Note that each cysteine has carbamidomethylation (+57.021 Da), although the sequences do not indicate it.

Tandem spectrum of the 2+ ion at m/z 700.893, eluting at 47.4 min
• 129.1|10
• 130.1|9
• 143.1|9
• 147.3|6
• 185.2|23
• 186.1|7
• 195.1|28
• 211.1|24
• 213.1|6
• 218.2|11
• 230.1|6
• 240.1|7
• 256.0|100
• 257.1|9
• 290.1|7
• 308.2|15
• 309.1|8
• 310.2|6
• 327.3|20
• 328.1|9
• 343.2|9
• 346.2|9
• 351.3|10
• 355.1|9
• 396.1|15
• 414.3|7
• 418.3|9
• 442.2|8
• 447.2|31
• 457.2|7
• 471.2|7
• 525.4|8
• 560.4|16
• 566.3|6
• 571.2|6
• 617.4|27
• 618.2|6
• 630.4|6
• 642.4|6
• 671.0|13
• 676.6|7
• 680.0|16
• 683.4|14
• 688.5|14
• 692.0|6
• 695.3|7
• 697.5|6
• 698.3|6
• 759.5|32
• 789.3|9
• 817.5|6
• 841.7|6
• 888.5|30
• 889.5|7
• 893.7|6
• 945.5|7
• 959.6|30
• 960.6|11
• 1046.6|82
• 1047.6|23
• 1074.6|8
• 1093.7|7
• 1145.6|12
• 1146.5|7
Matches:
1. AALVSAEAQLTQAK: confident
Formula: C60H105N17O21
Theoretical neutral mass: 1399.7671 Da
Explained intensity: 56%
Bonds covered: 12 of 13
Precursor neutral mass: 1399.771 Da
Fragment ions:
• 129.1|10 "y1-H2O"
• 130.1|9 "?"
• 143.1|9 "b2"
• 147.3|6 "y1"
• 185.2|23 "?"
• 186.1|7 "?"
• 195.1|28 "?"
• 211.1|24 "?"
• 213.1|6 "?"
• 218.2|11 "y2"
• 230.1|6 "?"
• 240.1|7 "?"
• 256.0|100 "b3"
• 257.1|9 "?"
• 290.1|7 "?"
• 308.2|15 "?"
• 309.1|8 "?"
• 310.2|6 "?"
• 327.3|20 "a4"
• 328.1|9 "?"
• 343.2|9 "?"
• 346.2|9 "y3"
• 351.3|10 "?"
• 355.1|9 "b4"
• 396.1|15 "?"
• 414.3|7 "a5"
• 418.3|9 "?"
• 442.2|8 "b5"
• 447.2|31 "y4"
• 457.2|7 "?"
• 471.2|7 "?"
• 525.4|8 "?"
• 560.4|16 "y5"
• 566.3|6 "?"
• 571.2|6 "?"
• 617.4|27 "?"
• 618.2|6 "?"
• 630.4|6 "?"
• 642.4|6 "b7"
• 671.0|13 "?"
• 676.6|7 "?"
• 680.0|16 "?"
• 683.4|14 "?"
• 688.5|14 "y6"
• 692.0|6 "p-H2O++"
• 695.3|7 "b8-H2O"
• 697.5|6 "?"
• 698.3|6 "?"
• 759.5|32 "y7"
• 789.3|9 "?"
• 817.5|6 "?"
• 841.7|6 "?"
• 888.5|30 "y8"
• 889.5|7 "y8 isotope"
• 893.7|6 "?"
• 945.5|7 "?"
• 959.6|30 "y9"
• 960.6|11 "y9 isotope"
• 1046.6|82 "y10"
• 1047.6|23 "y10 isotope"
• 1074.6|8 "?"
• 1093.7|7 "?"
• 1145.6|12 "y11"
• 1146.5|7 "y11 isotope"

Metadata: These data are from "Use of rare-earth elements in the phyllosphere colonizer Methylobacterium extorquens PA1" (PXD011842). The sample material stems from Methylorubrum extorquens PA1. Experimental condition: strain: PA1; material: bacterial cells. The peptides come from proteins digested with trypsin. Precursors were fragmented using HCD; instrument: Orbitrap Fusion. Fragment masses are of low resolution, good to about 0.5 m/z.